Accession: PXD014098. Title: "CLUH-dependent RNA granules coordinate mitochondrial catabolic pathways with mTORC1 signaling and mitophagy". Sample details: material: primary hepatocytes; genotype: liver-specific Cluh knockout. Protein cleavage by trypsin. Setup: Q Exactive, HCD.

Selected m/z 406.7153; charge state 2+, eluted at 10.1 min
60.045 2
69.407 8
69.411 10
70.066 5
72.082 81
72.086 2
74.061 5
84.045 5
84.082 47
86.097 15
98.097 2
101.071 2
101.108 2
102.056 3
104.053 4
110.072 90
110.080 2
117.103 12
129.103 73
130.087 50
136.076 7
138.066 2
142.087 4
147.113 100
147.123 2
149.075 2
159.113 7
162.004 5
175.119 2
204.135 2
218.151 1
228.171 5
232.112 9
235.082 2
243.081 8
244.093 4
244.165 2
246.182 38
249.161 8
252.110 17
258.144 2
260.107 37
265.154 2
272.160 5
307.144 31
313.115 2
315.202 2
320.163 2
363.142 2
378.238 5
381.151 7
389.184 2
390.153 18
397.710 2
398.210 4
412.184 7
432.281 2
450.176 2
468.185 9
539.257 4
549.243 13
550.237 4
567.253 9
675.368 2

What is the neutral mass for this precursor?
811.416 Da [(m/z − 1.00728) × 2].

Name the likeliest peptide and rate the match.
#1 HNESVVK [99%]

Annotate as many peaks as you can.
[(60.045, "immonium S"), (72.082, "immonium V"), (84.045, "immonium E-H2O"), (84.082, "immonium K-NH3"), (101.108, "immonium K"), (102.056, "immonium E"), (110.072, "immonium H"), (129.103, "y1-H2O"), (130.087, "y1-NH3"), (147.113, "y1"), (228.171, "y2-H2O"), (235.082, "b2-NH3"), (244.093, "internal-NE"), (246.182, "y2"), (252.110, "b2"), (272.160, "y5-H2O++"), (363.142, "b3-H2O"), (381.151, "b3"), (397.710, "prec-H2O++"), (432.281, "y4"), (450.176, "b4-H2O"), (468.185, "b4"), (539.257, "a5"), (549.243, "b5-H2O"), (567.253, "b5"), (675.368, "y6")]

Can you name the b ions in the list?
b2, b3, b4 and b5.

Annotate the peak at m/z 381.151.
At m/z 381.151: b3, corresponding to the first 3 residues (HNE), charge 1+.

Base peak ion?
The signal at m/z 147.113 is annotated y1: the last residue (K), charge 1+.